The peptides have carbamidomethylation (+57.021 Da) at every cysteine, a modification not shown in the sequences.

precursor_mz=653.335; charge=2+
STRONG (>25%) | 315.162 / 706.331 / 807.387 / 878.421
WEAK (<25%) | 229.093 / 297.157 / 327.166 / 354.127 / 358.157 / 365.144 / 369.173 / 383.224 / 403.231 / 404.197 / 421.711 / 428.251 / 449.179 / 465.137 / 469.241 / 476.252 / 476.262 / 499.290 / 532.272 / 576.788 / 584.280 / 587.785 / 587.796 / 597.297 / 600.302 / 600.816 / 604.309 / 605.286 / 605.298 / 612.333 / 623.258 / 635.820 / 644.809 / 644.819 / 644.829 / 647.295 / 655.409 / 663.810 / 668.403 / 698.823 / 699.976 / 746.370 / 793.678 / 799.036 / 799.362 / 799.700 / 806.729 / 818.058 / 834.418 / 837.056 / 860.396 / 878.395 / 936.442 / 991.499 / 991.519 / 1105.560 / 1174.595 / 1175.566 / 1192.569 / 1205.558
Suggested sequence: ISNLATTEDVSR
Confidence: 99%
Next best: nothing close
Modified residues: none
Chemical formula: C53H92N16O22
Calculated mass: 1304.6572 Da
Cleavages seen: 8 of 11
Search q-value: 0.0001
Observed mass: 1304.655 Da
Peak annotations: 297.157 is b3-H2O; 315.162 is b3; 404.197 is y7(2+); 428.251 is b4; 476.252 is y4; 499.290 is b5; 587.785 is y11-H2O(2+); 605.286 is y5; 644.819 is precursor-NH3(2+); 706.331 is y6; 807.387 is y7; 860.396 is y8-H2O; 878.421 is y8; 991.499 is y9; 1105.560 is y10; 1175.566 is y11-NH3; 1192.569 is y11

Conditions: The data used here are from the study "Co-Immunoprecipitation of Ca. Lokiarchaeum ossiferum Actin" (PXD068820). Derived from Candidatus Lokiarchaeum ossiferum. Sample details: material: formaldehyde-crosslinked cell lysate; treatment: anti-Lokiactin antibody pull-down; extract: immunoprecipitation, on-bead digest. Proteins were proteolysed with trypsin. The instrument in this experiment was timsTOF HT.